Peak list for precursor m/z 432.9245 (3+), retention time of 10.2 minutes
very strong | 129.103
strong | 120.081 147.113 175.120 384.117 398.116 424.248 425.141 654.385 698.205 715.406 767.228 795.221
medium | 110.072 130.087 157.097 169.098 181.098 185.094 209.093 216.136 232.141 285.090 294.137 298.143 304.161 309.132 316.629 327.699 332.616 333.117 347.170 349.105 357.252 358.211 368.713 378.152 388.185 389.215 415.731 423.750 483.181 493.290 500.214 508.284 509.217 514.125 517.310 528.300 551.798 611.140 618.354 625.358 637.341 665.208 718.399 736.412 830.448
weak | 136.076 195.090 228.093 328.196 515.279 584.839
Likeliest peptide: KLADSKPAEPLK
P(correct): 0.90
Lower-ranked matches: none
Chemical formula: C58H101N15O18
Theoretical neutral mass: 1295.7449 Da
Intensity explained: 23%
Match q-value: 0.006
Source protein: Serine acetyltransferase (SAMN02745219_01609, A0A1M6G3C2)
Location: 218-229
Neutral mass: 1295.752 Da
Peak annotations:
y1-H2O	129.103
y1-NH3	130.087
y1	147.113
y6(2+)	327.699
y3	357.252
b5	515.279
y10(2+)	528.300
y11(2+)	584.839
b6-H2O	625.358
y6	654.385

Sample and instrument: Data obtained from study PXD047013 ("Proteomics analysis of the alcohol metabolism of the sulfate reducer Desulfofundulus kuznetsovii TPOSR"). This one is from Desulfofundulus sp. TPOSR. Recorded for this sample: strain: TPOSR (DSM 110707); genome: GCF_011393055.1; material: cells; treatment: lactate (20 mM) as electron donor; time: mid-exponential phase. The peptides come from proteins digested with trypsin. Peptides were fragmented with HCD and the spectra were recorded on Orbitrap Exploris 480.